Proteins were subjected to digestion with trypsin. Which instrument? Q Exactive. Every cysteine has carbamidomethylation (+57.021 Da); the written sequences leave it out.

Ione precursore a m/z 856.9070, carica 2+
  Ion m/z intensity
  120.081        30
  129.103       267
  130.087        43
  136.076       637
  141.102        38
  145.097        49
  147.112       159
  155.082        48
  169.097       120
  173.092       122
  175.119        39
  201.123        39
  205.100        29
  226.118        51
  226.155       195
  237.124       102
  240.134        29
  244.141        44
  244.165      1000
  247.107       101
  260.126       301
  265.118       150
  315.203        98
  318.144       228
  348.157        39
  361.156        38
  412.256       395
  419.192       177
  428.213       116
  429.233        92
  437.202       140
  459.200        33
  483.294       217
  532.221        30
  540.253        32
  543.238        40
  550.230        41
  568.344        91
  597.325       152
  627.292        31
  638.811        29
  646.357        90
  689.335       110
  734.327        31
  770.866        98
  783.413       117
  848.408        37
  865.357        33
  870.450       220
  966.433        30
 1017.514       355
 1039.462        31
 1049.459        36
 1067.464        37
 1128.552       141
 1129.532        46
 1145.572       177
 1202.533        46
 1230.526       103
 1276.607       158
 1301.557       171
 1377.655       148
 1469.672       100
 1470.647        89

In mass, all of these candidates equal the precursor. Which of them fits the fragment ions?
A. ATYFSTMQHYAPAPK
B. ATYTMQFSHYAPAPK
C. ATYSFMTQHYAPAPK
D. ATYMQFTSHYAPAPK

Candidate B, ATYTMQFSHYAPAPK. b and y ions matched to peaks: 15 for A, 20 for B, 15 for C and 16 for D.

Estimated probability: 0.99
Fragment ions:
120.081,imm F
129.103,y1-H2O+
130.087,y1-NH3+
136.076,imm Y
141.102,internal AP-CO
145.097,a2+
147.112,y1+
155.082,b2-H2O+
169.097,internal AP
173.092,b2+
226.155,y2-H2O+
237.124,internal TY-CO
240.134,internal APA
244.165,y2+
247.107,internal TY-H2O
265.118,internal TY
315.203,y3+
318.144,b3-H2O+
361.156,internal TMQ
412.256,y4+
419.192,b4-H2O+
437.202,b4+
459.200,internal SHYA
483.294,y5+
550.230,b5-H2O+
638.811,y11++
646.357,y6+
689.335,y12++
770.866,y13++
783.413,y7+
870.450,y8+
1017.514,y9+
1039.462,a9+
1049.459,b9-H2O+
1067.464,b9+
1128.552,y10-NH3+
1145.572,y10+
1202.533,a10+
1230.526,b10+
1276.607,y11+
1301.557,b11+
1377.655,y12+